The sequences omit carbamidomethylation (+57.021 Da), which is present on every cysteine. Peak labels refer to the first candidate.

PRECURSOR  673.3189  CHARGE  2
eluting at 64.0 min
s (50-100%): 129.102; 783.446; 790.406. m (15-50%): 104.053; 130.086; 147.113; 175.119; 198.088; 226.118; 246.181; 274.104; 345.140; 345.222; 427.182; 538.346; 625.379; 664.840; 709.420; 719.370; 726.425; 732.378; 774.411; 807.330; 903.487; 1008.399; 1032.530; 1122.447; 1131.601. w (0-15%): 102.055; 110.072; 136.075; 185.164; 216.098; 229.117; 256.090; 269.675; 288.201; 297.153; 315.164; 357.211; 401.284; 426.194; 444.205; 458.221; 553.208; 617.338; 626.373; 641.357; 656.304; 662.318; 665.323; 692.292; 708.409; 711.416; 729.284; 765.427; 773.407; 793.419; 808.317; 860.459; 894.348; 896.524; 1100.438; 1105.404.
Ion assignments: 147.11 = y1 +K, 246.18 = y2 +V, 732.38 = y6, 860.46 = y7 +K, 729.28 = b6, 129.10 = y1-H2O, 130.09 = y1-NH3, 357.21 = y3-H2O, 102.06 = Imm-E, 104.05 = Imm-M
Sequences that fit:
#1 [Gln->pyro-Glu]-QEMNKDLEEVK	probable, 90%
Molecular formula: C56H92N14O22S; Precursor mass error: +0.1 ppm; Matched intensity: 20%; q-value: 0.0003; Order not fixed by the main ion series: Q1-N4, L7-E9

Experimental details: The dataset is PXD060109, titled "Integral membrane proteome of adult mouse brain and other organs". Organism: Mus musculus. The sample: genotype: wild type; material: heart; extract: integral membrane fraction (carbonate-extracted); time: adult. For digestion, trypsin was used.